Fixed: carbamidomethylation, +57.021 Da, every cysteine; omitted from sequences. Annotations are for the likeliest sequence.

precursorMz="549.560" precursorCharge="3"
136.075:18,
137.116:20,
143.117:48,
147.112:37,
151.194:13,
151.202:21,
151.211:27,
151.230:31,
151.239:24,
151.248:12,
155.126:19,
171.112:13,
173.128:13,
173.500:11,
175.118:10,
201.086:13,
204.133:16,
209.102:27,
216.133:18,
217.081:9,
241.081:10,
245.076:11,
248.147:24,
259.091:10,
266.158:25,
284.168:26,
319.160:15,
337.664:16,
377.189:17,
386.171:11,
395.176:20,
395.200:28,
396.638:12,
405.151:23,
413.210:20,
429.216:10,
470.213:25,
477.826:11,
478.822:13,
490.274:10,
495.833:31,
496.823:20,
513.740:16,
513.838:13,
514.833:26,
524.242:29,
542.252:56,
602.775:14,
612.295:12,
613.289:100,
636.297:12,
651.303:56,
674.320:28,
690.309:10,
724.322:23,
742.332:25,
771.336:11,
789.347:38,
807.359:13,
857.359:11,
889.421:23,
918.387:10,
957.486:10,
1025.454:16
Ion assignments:
155.13: y1 +K[+8.0142]
284.17: y2 +E
413.21: y3 +E
542.25: y4 +E
613.29: y5 +A
742.33: y6 +E
857.36: y7 +D
266.16: b2 +EK[+8.0142]
395.20: b3 +E
137.12: y1-H2O
524.24: y4-H2O
724.32: y6-H2O
248.15: b2-H2O
377.19: b3-H2O
490.27: b4-H2O
807.36: b7-H3PO4
Peptide candidates: {"EK[+8.0142]EIS[+79.9663]DDEAEEEK[+8.0142]": "99%"}
PTMs: a heavy SILAC label on K2, phosphorylation on S5 and a heavy SILAC label on K13
Formula: C50[13C]12H100N11[15N]4O34P
Intensity explained: 33%
From protein: Heat shock protein HSP 90-beta (HSP90AB1, P08238)
Taxon: Homo sapiens

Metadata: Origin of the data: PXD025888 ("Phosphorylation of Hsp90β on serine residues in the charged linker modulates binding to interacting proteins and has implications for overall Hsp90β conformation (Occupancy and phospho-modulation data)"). The sample was taken from Homo sapiens. Acquired on Orbitrap Fusion.